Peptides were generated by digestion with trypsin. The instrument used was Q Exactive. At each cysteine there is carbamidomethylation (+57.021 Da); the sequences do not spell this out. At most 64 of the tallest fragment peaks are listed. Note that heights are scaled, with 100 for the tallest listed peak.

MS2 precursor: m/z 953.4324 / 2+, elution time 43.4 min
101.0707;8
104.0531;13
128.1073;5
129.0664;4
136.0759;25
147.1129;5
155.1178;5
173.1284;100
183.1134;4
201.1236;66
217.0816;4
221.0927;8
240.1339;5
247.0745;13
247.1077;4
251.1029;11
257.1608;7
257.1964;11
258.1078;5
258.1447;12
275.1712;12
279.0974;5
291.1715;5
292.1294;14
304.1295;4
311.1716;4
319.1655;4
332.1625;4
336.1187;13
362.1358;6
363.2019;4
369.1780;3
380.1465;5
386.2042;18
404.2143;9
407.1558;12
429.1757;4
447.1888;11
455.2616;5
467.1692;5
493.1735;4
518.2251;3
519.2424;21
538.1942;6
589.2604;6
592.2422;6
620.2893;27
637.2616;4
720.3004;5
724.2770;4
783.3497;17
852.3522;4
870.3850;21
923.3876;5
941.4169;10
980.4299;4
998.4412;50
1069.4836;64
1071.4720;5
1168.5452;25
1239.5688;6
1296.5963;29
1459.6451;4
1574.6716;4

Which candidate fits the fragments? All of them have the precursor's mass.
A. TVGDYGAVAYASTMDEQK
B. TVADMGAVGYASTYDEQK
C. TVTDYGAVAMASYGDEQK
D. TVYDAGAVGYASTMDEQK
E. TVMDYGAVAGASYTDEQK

Chosen: E (TVMDYGAVAGASYTDEQK). Matching b and y ions: 6 for A, 9 for B, 5 for C, 5 for D and 18 for E.

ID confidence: 99%
Annotated peaks:
* 101.07 = Imm-Q
* 104.05 = Imm-M
* 129.07 = int. GA
* 136.08 = Imm-Y
* 147.11 = y1+
* 173.13 = a2+
* 183.11 = b2-H2O+
* 201.12 = b2+
* 217.08 = int. TD
* 221.09 = int. YG
* 247.07 = int. MD
* 251.10 = int. SY
* 257.16 = y2-H2O+
* 258.11 = int. EQ
* 258.14 = y2-NH3+
* 275.17 = y2+
* 279.10 = int. DY
* 292.13 = int. YGA
* 332.16 = b3+
* 336.12 = int. DYG
* 362.14 = int. YTD-H2O
* 380.15 = int. YTD
* 386.20 = y3-H2O+
* 404.21 = y3+
* 407.16 = int. DYGA
* 429.18 = b4-H2O+
* 447.19 = b4+
* 519.24 = y4+
* 592.24 = b5-H2O+
* 620.29 = y5+
* 720.30 = b7-H2O+
* 783.35 = y6+
* 870.39 = y7+
* 941.42 = y8+
* 980.43 = y9-H2O+
* 998.44 = y9+
* 1069.48 = y10+
* 1168.55 = y11+
* 1239.57 = y12+
* 1296.60 = y13+
* 1459.65 = y14+
* 1574.67 = y15+